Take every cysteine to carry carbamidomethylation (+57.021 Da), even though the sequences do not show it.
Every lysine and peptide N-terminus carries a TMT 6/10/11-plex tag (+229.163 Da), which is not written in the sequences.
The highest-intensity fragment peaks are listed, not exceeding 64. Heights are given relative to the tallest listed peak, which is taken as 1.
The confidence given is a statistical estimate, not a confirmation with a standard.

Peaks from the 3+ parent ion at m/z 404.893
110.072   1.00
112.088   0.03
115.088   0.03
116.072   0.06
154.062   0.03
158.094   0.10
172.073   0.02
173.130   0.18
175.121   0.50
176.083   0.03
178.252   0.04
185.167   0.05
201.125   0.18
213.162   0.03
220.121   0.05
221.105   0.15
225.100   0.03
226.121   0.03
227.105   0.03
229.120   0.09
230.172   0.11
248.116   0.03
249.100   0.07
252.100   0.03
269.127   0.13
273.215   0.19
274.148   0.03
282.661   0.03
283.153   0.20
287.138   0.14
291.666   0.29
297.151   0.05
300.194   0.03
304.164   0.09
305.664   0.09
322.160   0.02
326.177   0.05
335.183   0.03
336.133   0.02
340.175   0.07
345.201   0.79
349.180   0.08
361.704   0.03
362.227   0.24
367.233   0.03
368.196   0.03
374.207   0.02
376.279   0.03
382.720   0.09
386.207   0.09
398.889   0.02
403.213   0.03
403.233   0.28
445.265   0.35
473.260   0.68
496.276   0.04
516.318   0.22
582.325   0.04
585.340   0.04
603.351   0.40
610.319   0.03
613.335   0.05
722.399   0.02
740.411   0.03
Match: DQHSIVER
Est. probability: 99%
Next best: none close
PTMs: only the fixed ones; Formula: C48[13C]4H86N15[15N]O17; Theoretical neutral mass: 1211.6461 Da; Protein: DNA polymerase I (polA, B8FU82); Species: Desulfitobacterium hafniense; Neutral mass: 1211.657 Da
Assigned peaks: y1 at 175.121 | y2 at 304.164 | y3 at 403.233 | y4 at 516.318 | y5 at 603.351 | y6 at 740.411 | b1 at 345.201 | b2 at 473.260 | b3 at 610.319 | b3++ at 305.664 | b4++ at 349.180 | y1-NH3 at 158.094 | y2-NH3 at 287.138 | y3-NH3 at 386.207 | y5-H2O at 585.340 | y6-H2O at 722.399 | y6-H2O++ at 361.704 | b3-NH3++ at 297.151 | b4-H2O++ at 340.175 | a2 at 445.265 | a3 at 582.325 | precursor-H2O+++ at 398.889 | SI-CO internal at 173.130 | IV-CO internal at 185.167 | SI internal at 201.125 | IV internal at 213.162 | HS internal at 225.100 | VE internal at 229.120 | SIV internal at 300.194 | imm. H at 110.072 | imm. R-NH3 at 112.088 | intact tag at 230.172

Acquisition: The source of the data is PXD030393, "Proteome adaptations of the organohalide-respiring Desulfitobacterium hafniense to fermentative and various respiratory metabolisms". The sample was sourced from Desulfitobacterium hafniense DCB-2. The sample: strain: DCB-2; material: cells; extract: OFF-Gel peptide fraction; fraction: 04. Digest: trypsin. The instrument was Orbitrap Fusion Lumos, and the fragmentation method was HCD.